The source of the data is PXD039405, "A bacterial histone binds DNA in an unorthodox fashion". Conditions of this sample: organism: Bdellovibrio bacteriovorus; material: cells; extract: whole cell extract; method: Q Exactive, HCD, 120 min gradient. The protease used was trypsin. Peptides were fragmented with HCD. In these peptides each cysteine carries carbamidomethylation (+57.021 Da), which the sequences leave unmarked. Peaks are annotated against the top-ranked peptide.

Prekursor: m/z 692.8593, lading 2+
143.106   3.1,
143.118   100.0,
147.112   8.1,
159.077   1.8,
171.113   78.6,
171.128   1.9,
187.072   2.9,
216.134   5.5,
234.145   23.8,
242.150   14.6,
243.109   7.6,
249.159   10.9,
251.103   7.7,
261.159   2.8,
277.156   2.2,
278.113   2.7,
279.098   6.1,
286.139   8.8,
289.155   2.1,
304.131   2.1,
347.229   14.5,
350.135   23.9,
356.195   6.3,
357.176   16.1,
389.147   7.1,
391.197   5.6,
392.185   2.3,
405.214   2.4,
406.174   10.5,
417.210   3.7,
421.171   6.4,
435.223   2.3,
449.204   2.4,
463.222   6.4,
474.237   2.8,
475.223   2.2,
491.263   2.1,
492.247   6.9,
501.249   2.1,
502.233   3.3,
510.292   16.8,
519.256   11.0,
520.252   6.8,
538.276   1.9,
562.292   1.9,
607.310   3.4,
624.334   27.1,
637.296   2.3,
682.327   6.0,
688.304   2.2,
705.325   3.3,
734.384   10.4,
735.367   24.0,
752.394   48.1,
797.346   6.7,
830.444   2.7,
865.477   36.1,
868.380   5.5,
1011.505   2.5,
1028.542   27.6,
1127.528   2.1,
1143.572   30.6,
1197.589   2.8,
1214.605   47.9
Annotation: 143.118 is a2 | 171.113 is b2 | 752.394 is y6 | 1214.605 is y10 | 865.477 is y7 | 1143.572 is y9 | 1028.542 is y8 | 624.334 is y5 | 735.367 is y6-NH3 | 350.135 is int(ADY) | 234.145 is y2 | 510.292 is y4 | 357.176 is b4 | 242.150 is b3 | 347.229 is y3 | 519.256 is int(YIQN) | 249.159 is int(YI-CO) | 406.174 is int(QNY) | 734.384 is y6-H2O | 286.139 is int(VAD) | 147.112 is y1 | 251.103 is int(DY-CO) | 243.109 is int(QN) | 463.222 is int(ADYI) | 356.195 is int(IQN) | 279.098 is int(DY) | 391.197 is int(NYL) | 216.134 is y2-H2O | 607.310 is y5-NH3 | 502.233 is b5-H2O | 187.072 is int(AD) | 278.113 is int(NY) | 1011.505 is y8-NH3 | 449.204 is int(VADY) | 405.214 is int(YIQ) | 392.185 is int(DYI) | 277.156 is int(YI) | 159.077 is int(AD-CO)
Proposed peptide: AVADYIQNYLSK (very strong)
Chemical formula: C63H97N15O20
Precursor error: +0.4 ppm
Share of listed intensity explained: 88%
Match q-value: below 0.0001
Precursor neutral mass: 1383.704 Da
Order taken from the database: A1-V2